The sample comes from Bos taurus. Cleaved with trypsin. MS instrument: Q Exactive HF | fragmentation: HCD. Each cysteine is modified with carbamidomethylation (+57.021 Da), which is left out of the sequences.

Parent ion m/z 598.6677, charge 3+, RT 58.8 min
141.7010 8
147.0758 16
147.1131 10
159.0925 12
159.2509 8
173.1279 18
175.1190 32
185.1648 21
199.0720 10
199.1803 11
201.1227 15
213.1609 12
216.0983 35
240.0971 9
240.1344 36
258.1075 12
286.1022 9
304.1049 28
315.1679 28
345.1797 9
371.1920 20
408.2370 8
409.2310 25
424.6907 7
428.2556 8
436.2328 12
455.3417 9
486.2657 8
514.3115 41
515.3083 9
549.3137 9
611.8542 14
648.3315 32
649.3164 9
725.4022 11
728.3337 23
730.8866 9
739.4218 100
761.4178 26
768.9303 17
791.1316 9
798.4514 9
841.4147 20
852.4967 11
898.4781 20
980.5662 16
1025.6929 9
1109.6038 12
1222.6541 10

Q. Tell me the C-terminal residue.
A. It is lysine (K).

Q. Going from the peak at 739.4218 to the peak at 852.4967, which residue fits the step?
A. The gap is 113.0749, which matches leucine or isoleucine (L/I), residue mass 113.0841.

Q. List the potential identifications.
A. GSISQVIEQLPQPNRK (confidence 99%)

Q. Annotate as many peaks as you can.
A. 739.4218 is y6; 514.3115 is y4; 240.1344 is b3-H2O; 315.1679 is internal-SQV; 371.1920 is internal-IEQ; 768.9303 is y13^2; 980.5662 is y8; 611.8542 is y10^2; 1109.6038 is y9; 852.4967 is y7; 725.4022 is y12^2; 147.1131 is y1; 345.1797 is b4

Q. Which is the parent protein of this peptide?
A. TP53-binding protein 1 (TP53BP1, E1BDS6), residues 107 to 122.